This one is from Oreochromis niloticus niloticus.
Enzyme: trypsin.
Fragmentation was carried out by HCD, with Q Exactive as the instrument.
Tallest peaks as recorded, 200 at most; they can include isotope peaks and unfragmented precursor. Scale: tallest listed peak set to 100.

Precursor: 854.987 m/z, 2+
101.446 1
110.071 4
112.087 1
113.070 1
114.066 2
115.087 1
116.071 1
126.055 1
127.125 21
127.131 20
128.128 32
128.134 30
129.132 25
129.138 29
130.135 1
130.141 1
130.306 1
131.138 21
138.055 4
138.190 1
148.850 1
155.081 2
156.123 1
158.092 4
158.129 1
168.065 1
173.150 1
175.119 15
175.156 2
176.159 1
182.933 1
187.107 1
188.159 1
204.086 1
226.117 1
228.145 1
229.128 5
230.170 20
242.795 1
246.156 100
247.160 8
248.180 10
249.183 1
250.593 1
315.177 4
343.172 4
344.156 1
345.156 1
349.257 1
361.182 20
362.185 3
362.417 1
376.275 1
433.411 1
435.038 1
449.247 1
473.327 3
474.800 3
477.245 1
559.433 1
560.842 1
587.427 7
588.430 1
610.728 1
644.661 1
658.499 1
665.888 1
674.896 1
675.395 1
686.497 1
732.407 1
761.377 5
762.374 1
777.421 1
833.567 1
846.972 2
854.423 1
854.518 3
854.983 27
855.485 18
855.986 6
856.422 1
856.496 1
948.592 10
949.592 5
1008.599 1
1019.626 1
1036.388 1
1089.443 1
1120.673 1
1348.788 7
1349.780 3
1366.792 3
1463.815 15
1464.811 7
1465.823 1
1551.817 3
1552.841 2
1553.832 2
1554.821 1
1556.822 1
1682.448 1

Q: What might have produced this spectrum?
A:
1) [TMT6plex]-K[TMT6plex]VFDATIDN[Deamidated]AR, 0.99

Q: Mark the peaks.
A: {"112.087": "R-17 immonium", "127.125": "reporter ion", "127.131": "reporter ion", "128.128": "reporter ion", "128.134": "reporter ion", "129.132": "reporter ion", "129.138": "reporter ion", "130.135": "reporter ion", "130.141": "reporter ion", "131.138": "reporter ion", "158.092": "y(1)-17", "175.119": "y(1)", "228.145": "y(2)-18", "229.128": "y(2)-17", "230.170": "intact tag", "246.156": "y(2)", "247.160": "y(2) iso1", "343.172": "y(3)-18", "344.156": "y(3)-17", "361.182": "y(3)", "362.185": "y(3) iso1", "559.433": "a(1)", "560.842": "b(6)(2+)", "587.427": "b(1)", "588.430": "b(1) iso1", "658.499": "a(2)", "665.888": "b(8)-18(2+)", "674.896": "b(8)(2+)", "675.395": "b(8)(2+) iso1", "686.497": "b(2)", "732.407": "b(9)(2+)", "761.377": "y(7)", "762.374": "y(7) iso1", "833.567": "b(3)", "854.983": "prec(2+)", "855.485": "prec(2+) iso1", "855.986": "prec(2+) iso2", "856.496": "prec(2+) iso3", "948.592": "b(4)", "949.592": "b(4) iso1", "1019.626": "b(5)", "1120.673": "b(6)", "1348.788": "b(8)", "1463.815": "b(9)", "1464.811": "b(9) iso1", "1465.823": "b(9) iso2"}

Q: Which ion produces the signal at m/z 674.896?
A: m/z 674.896 is due to b(8)(2+), that is, the first 8 residues (KVFDATID), charge 2+.

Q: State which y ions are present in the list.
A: y1, y2, y3 and y7.

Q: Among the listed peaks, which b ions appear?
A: b1, b2, b3, b4, b5, b6, b8 and b9.